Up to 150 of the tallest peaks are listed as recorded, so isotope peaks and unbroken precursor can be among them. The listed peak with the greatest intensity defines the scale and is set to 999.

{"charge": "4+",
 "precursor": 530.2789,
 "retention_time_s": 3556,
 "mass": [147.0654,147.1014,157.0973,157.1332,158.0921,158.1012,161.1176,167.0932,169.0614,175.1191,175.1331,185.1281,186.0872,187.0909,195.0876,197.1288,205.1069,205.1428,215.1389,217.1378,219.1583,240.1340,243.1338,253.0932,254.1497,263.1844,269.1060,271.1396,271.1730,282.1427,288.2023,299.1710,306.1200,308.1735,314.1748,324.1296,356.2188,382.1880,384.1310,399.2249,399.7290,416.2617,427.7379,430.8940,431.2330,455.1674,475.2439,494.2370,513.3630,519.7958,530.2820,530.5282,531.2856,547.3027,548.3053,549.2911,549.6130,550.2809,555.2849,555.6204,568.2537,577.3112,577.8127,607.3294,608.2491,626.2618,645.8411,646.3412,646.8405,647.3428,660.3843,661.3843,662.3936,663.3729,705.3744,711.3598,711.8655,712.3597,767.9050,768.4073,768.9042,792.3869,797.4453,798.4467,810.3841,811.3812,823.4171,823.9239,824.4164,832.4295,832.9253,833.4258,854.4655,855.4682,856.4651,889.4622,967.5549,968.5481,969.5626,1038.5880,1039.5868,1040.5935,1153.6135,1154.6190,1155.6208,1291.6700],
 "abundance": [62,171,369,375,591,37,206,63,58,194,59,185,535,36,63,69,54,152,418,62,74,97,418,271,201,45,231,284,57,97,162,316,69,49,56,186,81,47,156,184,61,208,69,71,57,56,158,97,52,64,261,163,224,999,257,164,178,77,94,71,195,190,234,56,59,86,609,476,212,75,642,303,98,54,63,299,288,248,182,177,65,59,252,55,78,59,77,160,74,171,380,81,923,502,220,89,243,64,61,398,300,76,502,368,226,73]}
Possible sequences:
1. GVNAIELMHDAIGHIMQLR - very strong, 99%
Mods: none | Formula: C91H152N28O26S2 | Theoretical neutral mass: 2117.0874 Da | Share of listed intensity explained: 78% | Backbone bonds with an ion: 16 of 18 | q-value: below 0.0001 | Order not shown by the fragments: G1-V2, A4-I5
Matched peaks: 157.0973 b2, 157.1332 int. AI-CO, 158.0921 y1-NH3, 158.1012 b2+i, 167.0932 int. GH-CO, 175.1191 y1, 185.1281 int. AI, 186.0872 int. NA, 187.0909 int. NA+i, 195.0876 int. GH, 215.1389 int. IE-CO, 243.1338 int. IE, 253.0932 int. HD, 269.1060 int. MH, 271.1396 b3, 271.1730 y2-NH3, 288.2023 y2, 299.1710 int. NAI, 308.1735 int. IGH, 324.1296 int. HDA, 356.2188 int. IEL, 382.1880 int. LMH, 384.1310 int. MHD, 399.2249 y6(2+), 399.7290 y6(2+)+i, 416.2617 y3, 427.7379 y7(2+), 430.8940 y11(3+), 455.1674 int. MHDA, 519.7958 y9(2+), 530.2820 prec(4+), 530.5282 prec(4+)+i, 547.3027 y4, 548.3053 y4+i, 555.2849 y14(3+), 555.6204 y14(3+)+i, 577.3112 y10(2+), 577.8127 y10(2+)+i, 645.8411 y11(2+), 646.3412 y11(2+)+i, 646.8405 y11(2+)+2i, 647.3428 y11(2+)+3i, 660.3843 y5, 661.3843 y5+i, 662.3936 y5+2i, 711.3598 y12(2+), 711.8655 y12(2+)+i, 767.9050 y13(2+), 768.4073 y13(2+)+i, 768.9042 y13(2+)+2i, 797.4453 y6, 798.4467 y6+i, 823.4171 y14-H2O(2+), 832.4295 y14(2+), 854.4655 y7, 855.4682 y7+i, 856.4651 y7+2i, 967.5549 y8, 1038.5880 y9, 1039.5868 y9+i, 1040.5935 y9+2i, 1153.6135 y10, 1154.6190 y10+i, 1155.6208 y10+2i

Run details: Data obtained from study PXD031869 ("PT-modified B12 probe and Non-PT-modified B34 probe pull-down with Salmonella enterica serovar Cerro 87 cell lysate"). Organism: Salmonella enterica subsp. enterica serovar Cerro. Pull-down of proteins from Salmonella enterica serovar Cerro 87 lysate using biotinylated DNA probes with or without phosphorothioate (PT) modification. The design compares proteins bound to the PT-modified probe (B12) with those bound to the non-PT probe (B34), which has the same sequence. Experimental condition: strain: Cerro 87; material: cell lysate pull-down; medium: LB; treatment: PT-modified DNA probe B12 pull-down. Enzyme used for proteolysis: trypsin. The mass spectrometer was Q Exactive.